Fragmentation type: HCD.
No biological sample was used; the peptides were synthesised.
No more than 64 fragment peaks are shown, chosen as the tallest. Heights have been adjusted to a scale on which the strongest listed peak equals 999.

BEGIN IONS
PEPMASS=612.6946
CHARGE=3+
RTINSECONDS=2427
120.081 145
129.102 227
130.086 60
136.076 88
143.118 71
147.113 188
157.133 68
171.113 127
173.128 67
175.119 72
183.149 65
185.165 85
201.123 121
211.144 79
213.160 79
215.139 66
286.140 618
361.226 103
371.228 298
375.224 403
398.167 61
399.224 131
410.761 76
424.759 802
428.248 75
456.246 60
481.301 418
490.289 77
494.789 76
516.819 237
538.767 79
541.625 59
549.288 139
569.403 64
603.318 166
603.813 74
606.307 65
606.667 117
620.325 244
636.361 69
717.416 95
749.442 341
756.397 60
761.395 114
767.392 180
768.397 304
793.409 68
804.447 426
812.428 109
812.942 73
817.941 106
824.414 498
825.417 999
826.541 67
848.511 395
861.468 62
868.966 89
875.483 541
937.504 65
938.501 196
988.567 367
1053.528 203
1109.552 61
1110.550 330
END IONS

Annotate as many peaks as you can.
b8^2: 424.759
y8: 875.483
y7: 804.447
b9^2: 481.301
b7^2: 375.224
b8: 848.511
y9: 988.567
b7: 749.442
y3-H2O: 371.228
b10^2: 516.819
y1-H2O: 129.102
y1: 147.113
y6: 717.416
internal LV-CO: 185.165
internal LV: 213.160
y4: 490.289
y9^2: 494.789
b6: 636.361
internal LT: 215.139
y1-NH3: 130.086

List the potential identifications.
LHRSAALVLASNLTELK
Est. probability: 99%

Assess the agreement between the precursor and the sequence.
Computed m/z 612.6949, giving -0.5 ppm error.

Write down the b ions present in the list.
b6, b7, b8, b9 and b10.

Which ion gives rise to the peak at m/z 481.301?
The peak at m/z 481.301 is b9^2: the first 9 residues (LHRSAALVL), charge 2+.

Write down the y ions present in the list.
y1, y4, y6, y7, y8 and y9.